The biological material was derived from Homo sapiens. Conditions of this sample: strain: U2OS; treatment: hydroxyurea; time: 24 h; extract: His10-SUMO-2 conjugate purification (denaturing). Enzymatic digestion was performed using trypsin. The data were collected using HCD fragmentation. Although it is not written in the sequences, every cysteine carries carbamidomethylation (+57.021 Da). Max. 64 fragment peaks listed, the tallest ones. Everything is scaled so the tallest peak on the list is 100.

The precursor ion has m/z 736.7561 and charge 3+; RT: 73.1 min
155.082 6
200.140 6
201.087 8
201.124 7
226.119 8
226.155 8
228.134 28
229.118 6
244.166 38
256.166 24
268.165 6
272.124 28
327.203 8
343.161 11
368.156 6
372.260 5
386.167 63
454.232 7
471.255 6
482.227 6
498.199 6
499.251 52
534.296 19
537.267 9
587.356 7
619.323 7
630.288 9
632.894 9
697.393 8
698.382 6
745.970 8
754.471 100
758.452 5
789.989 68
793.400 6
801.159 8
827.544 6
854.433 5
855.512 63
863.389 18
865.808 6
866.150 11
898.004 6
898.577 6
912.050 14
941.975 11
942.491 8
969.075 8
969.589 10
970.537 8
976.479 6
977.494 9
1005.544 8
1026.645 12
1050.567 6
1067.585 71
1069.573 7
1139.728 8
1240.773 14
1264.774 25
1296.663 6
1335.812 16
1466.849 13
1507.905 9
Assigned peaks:
ion	m/z
y2	244.166
y3	372.260
y7	827.544
y8	898.577
y9	1026.645
y10	1139.728
y11	1240.773
y14^2	754.471
y15^2	789.989
y16^2	855.512
y17^2	912.050
y18^2	969.075
b2	272.124
b3	386.167
b4	499.251
b5	630.288
y2-H2O	226.155
b3-H2O	368.156
b4-NH3	482.227
a4	471.255
internal PG	155.082
internal LN-CO	200.140
internal VT	201.124
internal APG	226.119
internal LN	228.134
internal PGL	268.165
internal TKP	327.203
Possible sequences:
1. (carb)-DLNLMAPGLTIQAVRVTKPK - firm, 99%
PTMs: carbamylation on the N-terminus | Calculated mass: 2207.2460 Da | Backbone bonds with an ion: 12 of 19 | Protein: Erlin-1 (ERLIN1, O75477) | Residues: 157-176 | Precursor neutral mass: 2207.246 Da | Residues the ladder does not order: D1-L2, P7-L9, V14-T17, P19-K20